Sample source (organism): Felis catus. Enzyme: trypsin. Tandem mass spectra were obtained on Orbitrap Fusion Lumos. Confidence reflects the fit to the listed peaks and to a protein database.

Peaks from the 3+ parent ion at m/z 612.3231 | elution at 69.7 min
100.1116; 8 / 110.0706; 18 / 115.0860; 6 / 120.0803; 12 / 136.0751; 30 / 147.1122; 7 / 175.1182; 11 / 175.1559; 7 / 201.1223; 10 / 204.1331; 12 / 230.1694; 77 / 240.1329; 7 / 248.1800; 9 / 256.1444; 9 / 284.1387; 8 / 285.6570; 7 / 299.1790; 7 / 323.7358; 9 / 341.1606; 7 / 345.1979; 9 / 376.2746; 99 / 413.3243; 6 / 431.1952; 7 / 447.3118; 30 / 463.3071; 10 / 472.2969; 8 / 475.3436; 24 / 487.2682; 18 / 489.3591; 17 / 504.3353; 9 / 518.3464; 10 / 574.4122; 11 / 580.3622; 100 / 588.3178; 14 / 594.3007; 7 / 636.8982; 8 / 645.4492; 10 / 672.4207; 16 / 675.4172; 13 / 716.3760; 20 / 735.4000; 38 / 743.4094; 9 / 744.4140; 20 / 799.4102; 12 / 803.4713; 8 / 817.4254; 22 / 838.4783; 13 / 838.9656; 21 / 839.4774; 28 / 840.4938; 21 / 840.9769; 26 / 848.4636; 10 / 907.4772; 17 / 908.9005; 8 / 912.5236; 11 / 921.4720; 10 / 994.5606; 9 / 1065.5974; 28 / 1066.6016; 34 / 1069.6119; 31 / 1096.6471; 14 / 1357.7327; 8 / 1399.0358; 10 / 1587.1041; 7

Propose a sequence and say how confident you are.
(tmt)-DAATQTPWGC(cam)AAK(tmt)
How sure: 99%

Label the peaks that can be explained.
  376.2746 y1 +K(tmt)
  447.3118 y2 +A
  518.3464 y3 +A
  735.4000 y5 +GC(cam)
  921.4720 y6 +W
  345.1979 b1 +(tmt)-D
  487.2682 b3 +AA
  588.3178 b4 +T
  716.3760 b5 +Q
  817.4254 b6 +T
  799.4102 b6-H2O
  341.1606 int(PWG)
  230.1694 whole tag

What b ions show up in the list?
b1, b3, b4, b5 and b6.